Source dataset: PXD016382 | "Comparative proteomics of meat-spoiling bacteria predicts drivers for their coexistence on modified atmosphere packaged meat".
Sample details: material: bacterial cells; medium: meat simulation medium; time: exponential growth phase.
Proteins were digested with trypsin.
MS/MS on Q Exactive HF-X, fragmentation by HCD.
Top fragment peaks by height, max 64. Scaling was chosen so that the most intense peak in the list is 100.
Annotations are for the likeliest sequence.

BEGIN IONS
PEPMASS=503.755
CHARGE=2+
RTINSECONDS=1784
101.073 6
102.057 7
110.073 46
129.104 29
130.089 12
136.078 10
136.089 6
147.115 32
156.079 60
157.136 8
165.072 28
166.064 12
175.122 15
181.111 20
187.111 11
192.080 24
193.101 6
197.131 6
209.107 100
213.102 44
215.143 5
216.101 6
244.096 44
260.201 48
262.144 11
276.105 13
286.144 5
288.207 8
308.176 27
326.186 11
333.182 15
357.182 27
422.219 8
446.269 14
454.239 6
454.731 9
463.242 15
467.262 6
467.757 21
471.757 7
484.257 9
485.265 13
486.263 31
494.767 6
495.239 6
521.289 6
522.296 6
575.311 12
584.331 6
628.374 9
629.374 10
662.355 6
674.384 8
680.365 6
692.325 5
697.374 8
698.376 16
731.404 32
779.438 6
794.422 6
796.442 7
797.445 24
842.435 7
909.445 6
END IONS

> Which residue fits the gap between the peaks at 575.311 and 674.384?
Taking the difference yields 99.073, in agreement with valine (V), residue mass 99.068.

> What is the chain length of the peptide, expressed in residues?
The peptide is 9 residues long.

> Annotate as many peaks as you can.
147.115 y1 +K | 262.144 y2 +D | 333.182 y3 +A | 446.269 y4 +I | 575.311 y5 +E | 674.384 y6 +V | 731.404 y7 +G | 276.105 b2 +M(+15.99)Q | 129.104 y1-H2O | 130.089 y1-NH3 | 842.435 y8-NH3 | 471.757 parent-CH4SO++ | 495.239 parent-NH3++ | 101.073 imm(Q) | 102.057 imm(E)

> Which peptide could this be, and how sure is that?
M(+15.99)QGVEIADK
Estimated probability: 0.99
Could also be: nothing close

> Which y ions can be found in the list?
y1, y2, y3, y4, y5, y6 and y7.